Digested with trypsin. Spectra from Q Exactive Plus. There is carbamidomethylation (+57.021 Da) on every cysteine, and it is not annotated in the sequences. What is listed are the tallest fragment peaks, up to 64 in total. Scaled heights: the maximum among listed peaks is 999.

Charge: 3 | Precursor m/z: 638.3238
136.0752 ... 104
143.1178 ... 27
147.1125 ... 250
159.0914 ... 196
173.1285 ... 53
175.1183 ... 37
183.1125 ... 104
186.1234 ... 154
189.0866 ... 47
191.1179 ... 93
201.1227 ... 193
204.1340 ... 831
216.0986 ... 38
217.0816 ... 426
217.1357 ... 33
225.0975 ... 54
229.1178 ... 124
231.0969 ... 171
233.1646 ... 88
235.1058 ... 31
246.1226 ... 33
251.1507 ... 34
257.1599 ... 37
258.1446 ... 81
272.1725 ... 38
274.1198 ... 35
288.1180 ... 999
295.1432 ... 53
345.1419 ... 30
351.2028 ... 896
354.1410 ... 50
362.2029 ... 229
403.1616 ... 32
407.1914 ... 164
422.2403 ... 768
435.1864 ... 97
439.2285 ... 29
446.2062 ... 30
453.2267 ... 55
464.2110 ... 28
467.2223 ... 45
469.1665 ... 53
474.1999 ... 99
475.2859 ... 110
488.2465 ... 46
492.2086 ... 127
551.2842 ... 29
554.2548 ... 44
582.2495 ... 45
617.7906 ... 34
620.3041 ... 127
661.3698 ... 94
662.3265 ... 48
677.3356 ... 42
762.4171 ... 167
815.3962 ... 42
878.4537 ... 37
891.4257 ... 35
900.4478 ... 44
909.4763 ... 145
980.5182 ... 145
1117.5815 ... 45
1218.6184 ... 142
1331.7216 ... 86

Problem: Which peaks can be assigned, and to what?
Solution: 147.1125 y1 +K; 362.2029 y3 +SQ; 475.2859 y4 +L; 661.3698 y5 +W; 762.4171 y6 +T; 909.4763 y7 +F; 980.5182 y8 +A; 1117.5815 y9 +H; 1218.6184 y10 +T; 1331.7216 y11 +I; 900.4478 y15++; 229.1178 b2 +ID; 582.2495 b5 +ESH; 467.2223 b8++ +ITH; 257.1599 y2-H2O; 258.1446 y2-NH3; 891.4257 y15-H2O++; 677.3356 b6-H2O; 617.7906 b11-H2O++; 201.1227 a2; 554.2548 a5; 354.1410 int. ESH; 439.2285 int. SHIT; 469.1665 int. DESH; 488.2465 int. TWLS; 159.0914 imm. W

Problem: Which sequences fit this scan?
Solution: {"IDESHITHAFTWLSQK": "99%"}

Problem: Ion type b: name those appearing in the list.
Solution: b2, b5 and b8.